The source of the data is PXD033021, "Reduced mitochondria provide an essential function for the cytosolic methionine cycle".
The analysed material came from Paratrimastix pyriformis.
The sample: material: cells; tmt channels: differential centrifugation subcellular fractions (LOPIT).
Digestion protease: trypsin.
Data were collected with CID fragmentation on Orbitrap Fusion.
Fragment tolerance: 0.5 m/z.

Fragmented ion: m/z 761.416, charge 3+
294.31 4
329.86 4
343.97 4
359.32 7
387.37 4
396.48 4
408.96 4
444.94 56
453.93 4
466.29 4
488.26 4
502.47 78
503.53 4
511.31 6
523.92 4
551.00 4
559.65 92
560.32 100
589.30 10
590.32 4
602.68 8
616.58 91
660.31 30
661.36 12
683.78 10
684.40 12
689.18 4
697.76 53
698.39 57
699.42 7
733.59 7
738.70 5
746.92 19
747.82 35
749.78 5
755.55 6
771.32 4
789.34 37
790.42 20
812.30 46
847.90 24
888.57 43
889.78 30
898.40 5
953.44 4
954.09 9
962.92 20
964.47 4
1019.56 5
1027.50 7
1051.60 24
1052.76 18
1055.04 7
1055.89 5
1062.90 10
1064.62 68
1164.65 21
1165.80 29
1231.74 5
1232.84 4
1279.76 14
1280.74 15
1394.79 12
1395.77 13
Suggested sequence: (+229.16)-K(+229.16)VSDDDLYVEATELAR
Confidence in the match: very strong
PTMs: a TMT 6/10/11-plex tag on the N-terminus and a TMT 6/10/11-plex tag on K1; Elemental formula: C94[13C]8H166N22[15N]2O34; Calculated mass: 2281.2207 Da; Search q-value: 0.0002; Protein match: Narbonolide/10-deoxymethynolide synthase PikA1 (PAPYR_8948, A0ABQ8U9J5); Location: 6615-6630; Species: Paratrimastix pyriformis; Measured neutral mass: 2281.226 Da; Residues whose order the peaks leave open: Y8-V9, L14-R16
Annotation: {"b1^2": 294.31, "b2^2": 343.97, "y3": 359.32, "b3^2": 387.37, "y8^2 or b4^2": 444.94, "y4": 488.26, "b5^2": 502.47, "a1 or b6^2": 559.65, "y5": 589.30, "y5 isotope": 590.32, "b7^2": 616.58, "y6": 660.31, "y6 isotope": 661.36, "y12^2 or b8^2": 697.76, "b9^2": 747.82, "y7": 789.34, "y7 isotope": 790.42, "b10^2": 812.30, "b11^2": 847.90, "y8 or b4": 888.57, "b13^2": 962.92, "y9": 1051.60, "y9 isotope": 1052.76, "y10": 1164.65, "b7": 1231.74, "b7 isotope": 1232.84, "y11": 1279.76, "b8 or y12": 1394.79}